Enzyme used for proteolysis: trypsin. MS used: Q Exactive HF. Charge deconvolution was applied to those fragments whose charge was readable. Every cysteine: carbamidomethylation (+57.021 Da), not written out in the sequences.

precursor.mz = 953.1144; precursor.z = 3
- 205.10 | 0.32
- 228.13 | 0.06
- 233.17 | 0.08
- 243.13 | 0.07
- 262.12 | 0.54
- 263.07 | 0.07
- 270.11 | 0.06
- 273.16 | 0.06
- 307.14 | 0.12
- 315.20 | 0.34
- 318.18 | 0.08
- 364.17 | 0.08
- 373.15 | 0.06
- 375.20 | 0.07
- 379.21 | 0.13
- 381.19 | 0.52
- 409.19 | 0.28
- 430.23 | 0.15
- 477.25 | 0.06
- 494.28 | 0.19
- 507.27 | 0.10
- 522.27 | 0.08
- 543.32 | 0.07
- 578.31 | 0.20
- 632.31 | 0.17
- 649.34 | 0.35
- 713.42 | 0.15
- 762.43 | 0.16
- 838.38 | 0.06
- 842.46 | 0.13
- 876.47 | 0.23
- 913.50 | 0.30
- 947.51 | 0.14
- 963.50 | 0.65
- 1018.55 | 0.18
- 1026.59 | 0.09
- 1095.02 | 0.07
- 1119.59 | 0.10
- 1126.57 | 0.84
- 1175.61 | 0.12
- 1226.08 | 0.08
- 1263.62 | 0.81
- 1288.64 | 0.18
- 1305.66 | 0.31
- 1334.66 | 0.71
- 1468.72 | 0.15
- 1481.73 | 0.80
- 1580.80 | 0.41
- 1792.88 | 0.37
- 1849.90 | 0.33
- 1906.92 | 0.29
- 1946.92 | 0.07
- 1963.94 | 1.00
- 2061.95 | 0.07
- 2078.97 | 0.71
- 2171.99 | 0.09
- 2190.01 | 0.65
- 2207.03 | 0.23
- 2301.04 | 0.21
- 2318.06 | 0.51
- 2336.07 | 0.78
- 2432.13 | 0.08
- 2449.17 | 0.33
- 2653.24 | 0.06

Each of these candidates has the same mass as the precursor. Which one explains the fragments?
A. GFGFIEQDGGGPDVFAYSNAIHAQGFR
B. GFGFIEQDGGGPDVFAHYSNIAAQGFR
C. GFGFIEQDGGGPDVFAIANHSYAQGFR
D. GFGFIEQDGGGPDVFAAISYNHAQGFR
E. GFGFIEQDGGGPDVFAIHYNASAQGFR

B, i.e. GFGFIEQDGGGPDVFAHYSNIAAQGFR.

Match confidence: very high
Fragment matches: b2 205.10, internal NI 228.13, internal IE 243.13, b3 262.12, internal GPD 270.11, internal GFI 318.18, y3 379.21, a4 381.19, b4 409.19, a5 494.28, y4 507.27, b5 522.27, y5 578.31, y11^2 632.31, y6 649.34, y7 762.43, y8 876.47, y9 963.50, y21-18^2 1095.02, y10 1126.57, y11 1263.62, y12 1334.66, y13 1481.73, y14 1580.80, y16 1792.88, y17 1849.90, y18 1906.92, y19-17 1946.92, y19 1963.94, y20-17 2061.95, y20 2078.97, y21-17 2190.01, y21 2207.03, y22-18 2318.06, y22 2336.07, y23-17 2432.13, y23 2449.17, y25 2653.24